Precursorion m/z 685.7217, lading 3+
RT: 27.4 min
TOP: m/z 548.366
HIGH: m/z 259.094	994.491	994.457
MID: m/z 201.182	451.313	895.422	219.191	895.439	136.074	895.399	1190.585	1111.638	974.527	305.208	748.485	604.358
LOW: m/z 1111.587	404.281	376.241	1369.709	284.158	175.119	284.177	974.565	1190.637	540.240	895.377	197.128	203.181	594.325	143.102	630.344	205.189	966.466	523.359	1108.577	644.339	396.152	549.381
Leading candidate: [iTRAQ8plex]-AAM[Oxidation]EDGVLTVTVPK[iTRAQ8plex], 0.90
Elemental formula: C76[13C]14H155N21[15N]2O28S | Calculated monoisotopic mass: 2054.1543 Da | Error: -5.4 ppm | Share of listed intensity explained: 35% | Cleavages seen: 6 of 13 | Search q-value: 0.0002 | Precursor neutral mass: 2054.143 Da | Order taken from the database: A1-M3, E4-G6, L8-V10, T11-V12
Explained peaks: 451.313 is y1, 548.366 is y2, 594.325 is b3, 748.485 is y4, 895.422 is b6, 994.491 is b7, 1190.585 is b9-H2O

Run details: Derived from Arachis hypogaea. Experimental condition: run type: fraction series; material: shell; extract: high-pH reversed-phase peptide fraction; itraq channels: mixed treatment conditions. Protease: trypsin. The measurements were made on TripleTOF 5600.